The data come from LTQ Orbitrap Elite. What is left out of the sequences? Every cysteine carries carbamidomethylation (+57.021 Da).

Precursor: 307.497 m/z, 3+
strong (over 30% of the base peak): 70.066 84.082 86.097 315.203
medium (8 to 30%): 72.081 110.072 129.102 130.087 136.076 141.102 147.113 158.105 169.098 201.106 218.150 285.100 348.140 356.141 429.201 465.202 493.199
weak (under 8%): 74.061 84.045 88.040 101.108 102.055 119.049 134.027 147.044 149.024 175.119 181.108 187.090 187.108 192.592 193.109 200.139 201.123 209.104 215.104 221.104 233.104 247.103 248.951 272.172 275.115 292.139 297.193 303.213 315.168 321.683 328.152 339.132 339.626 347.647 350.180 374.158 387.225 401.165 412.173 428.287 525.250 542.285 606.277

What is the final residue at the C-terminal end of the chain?
The residue is lysine (K).

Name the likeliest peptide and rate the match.
M[Oxidation]HAHLPAK (secure)

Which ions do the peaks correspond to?
mz,ion
70.066,P immonium
74.061,y1^2
84.082,K-NH3 immonium
86.097,L/I immonium
101.108,K immonium
110.072,H immonium
129.102,y1-H2O
130.087,y1-NH3
141.102,int. PA-CO
147.113,y1
158.105,y3^2
169.098,int. PA
181.108,int. HA-CO
200.139,y2-H2O
201.123,y2-NH3
209.104,int. HA
218.150,y2
221.104,b2-CH4SO
247.103,b4^2
285.100,b2
292.139,b3-CH4SO
297.193,y3-H2O
315.203,y3
356.141,b3
387.225,y7^2
428.287,y4
429.201,b4-CH4SO
465.202,a4
493.199,b4
542.285,b5-CH4SO
606.277,b5